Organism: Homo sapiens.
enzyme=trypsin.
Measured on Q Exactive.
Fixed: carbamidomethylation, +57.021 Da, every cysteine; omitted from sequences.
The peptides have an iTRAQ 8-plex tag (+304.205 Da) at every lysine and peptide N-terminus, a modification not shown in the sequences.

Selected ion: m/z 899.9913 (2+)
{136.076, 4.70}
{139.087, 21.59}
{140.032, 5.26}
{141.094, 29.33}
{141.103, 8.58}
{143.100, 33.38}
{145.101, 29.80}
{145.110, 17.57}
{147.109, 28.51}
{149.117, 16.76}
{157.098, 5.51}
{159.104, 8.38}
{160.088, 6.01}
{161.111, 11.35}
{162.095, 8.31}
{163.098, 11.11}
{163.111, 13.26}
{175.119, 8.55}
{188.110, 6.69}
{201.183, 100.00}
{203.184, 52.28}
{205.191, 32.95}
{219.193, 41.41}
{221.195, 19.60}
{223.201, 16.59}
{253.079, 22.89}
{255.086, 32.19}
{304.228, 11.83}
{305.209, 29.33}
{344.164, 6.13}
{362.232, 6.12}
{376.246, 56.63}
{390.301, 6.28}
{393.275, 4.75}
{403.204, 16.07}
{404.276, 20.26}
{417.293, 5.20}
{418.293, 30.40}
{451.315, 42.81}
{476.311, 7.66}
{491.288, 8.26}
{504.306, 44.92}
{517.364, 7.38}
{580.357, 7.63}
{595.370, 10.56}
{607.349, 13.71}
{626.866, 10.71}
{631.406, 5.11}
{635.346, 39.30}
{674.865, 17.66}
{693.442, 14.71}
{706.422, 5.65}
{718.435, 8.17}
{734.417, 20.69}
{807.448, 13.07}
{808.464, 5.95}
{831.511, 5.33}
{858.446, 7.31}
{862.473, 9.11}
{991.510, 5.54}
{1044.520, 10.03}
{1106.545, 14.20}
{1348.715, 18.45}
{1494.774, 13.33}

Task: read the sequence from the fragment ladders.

The precursor at m/z 899.9913 with charge 2+ has a neutral mass of 1797.968 Da.

y ions read from the C-terminal end; the starting point is water plus a proton (19.018):
y1 451.315: +432.297 = K(+304.21)
y2 580.357: +129.042 = E
y3 693.442: +113.085 = L/I
y4 808.464: +115.022 = D
From the last y ion to the whole peptide (MH+): 990.51 = a stretch that the mass alone does not identify

b series (read from the N-terminus; start 1.007, a proton):
b1 376.246: +375.239 = A with the terminal +304.21
b2 504.306: +128.060 = Q
b3 635.346: +131.040 = M
b4 734.417: +99.071 = V
b5 862.473: +128.056 = Q
b6 991.510: +129.037 = E
b7 1106.545: +115.035 = D
Subtracting water and the last b ion from MH+: 674.42 = a stretch that the mass alone does not identify

Match: AQMVQEDLEK, calculated mass 1797.976 Da. The ladders do not distinguish L from I.

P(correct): 99%
Matched peaks: whole tag (305.209) | b1 (376.246) | y1 (451.315) | a2 (476.311) | b2 (504.306) | y2 (580.357) | a3 (607.349) | b3 (635.346) | y3 (693.442) | a4 (706.422) | b4 (734.417) | y4 (808.464) | b5 (862.473) | b6 (991.510) | b7 (1106.545)